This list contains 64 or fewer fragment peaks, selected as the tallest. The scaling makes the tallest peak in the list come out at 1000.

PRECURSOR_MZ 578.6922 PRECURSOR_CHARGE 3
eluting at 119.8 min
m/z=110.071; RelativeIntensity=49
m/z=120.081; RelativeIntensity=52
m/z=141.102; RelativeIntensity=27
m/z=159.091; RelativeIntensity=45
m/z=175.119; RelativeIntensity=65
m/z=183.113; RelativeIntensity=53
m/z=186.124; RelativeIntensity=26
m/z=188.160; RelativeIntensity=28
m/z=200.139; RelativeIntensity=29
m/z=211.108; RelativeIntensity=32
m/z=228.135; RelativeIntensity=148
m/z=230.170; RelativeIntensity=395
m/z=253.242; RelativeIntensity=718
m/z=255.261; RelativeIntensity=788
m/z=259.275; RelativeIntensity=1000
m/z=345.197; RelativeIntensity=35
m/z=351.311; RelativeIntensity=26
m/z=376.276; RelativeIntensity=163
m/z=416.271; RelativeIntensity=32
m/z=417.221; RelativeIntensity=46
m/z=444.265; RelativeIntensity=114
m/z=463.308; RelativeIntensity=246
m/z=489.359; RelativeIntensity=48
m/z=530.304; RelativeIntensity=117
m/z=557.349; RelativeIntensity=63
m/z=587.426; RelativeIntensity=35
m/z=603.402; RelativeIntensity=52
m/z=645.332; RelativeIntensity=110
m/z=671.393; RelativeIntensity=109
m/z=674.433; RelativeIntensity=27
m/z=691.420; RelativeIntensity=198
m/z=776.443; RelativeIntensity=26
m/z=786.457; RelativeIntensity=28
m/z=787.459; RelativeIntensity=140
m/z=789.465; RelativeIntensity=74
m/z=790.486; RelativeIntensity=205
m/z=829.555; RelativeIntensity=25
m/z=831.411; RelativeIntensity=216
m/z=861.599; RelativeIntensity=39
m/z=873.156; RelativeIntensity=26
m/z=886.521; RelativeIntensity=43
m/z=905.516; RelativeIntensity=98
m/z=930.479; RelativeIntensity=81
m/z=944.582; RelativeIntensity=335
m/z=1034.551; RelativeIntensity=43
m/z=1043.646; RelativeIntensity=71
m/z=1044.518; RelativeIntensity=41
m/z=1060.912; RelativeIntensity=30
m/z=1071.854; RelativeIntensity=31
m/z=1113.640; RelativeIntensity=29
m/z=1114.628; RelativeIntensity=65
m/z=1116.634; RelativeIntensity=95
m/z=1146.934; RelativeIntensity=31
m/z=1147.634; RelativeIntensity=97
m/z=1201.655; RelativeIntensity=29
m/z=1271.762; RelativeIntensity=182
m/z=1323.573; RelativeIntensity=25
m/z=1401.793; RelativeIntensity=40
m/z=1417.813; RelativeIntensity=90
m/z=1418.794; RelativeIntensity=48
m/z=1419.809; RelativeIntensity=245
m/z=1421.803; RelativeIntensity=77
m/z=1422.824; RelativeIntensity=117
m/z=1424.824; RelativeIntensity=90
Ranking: {"(+229.16)-K(+229.16)LEDVLDSK(+229.16)": 0.99}
Modifications: a TMT 6/10/11-plex tag on the N-terminus, a TMT 6/10/11-plex tag on K1 and a TMT 6/10/11-plex tag on K9 | Elemental formula: C69[13C]12H139N14[15N]3O23 | Calculated mass: 1733.0543 Da | Precursor mass error: +0.3 ppm | Backbone bonds with an ion: 7 of 8 | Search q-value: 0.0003 | Precursor neutral mass: 1733.055 Da
Annotated peaks:
tag ion: 230.17
y1: 376.28
y2: 463.31
b1: 587.43
b8-NH3 2+: 671.39
y4: 691.42
y5: 790.49
b3: 829.56
y6: 905.52
b4: 944.58
y7: 1034.55
b5: 1043.65
y8: 1147.63
b7: 1271.76

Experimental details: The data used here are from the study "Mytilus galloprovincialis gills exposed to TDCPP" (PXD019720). The specimen is from Mytilus galloprovincialis. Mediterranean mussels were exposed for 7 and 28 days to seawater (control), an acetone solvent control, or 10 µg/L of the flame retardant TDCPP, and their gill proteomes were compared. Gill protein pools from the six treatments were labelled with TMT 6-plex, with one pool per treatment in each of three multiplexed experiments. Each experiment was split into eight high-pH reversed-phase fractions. Experimental condition: run type: fraction series; material: gills; mixed conditions: control, solvent control (acetone) and TDCPP 10 µg/L at 7 and 28 days; extract: high pH reversed-phase peptide fraction; fraction: fraction 4. The protease used was trypsin. Acquisition instrument: LTQ Orbitrap Elite.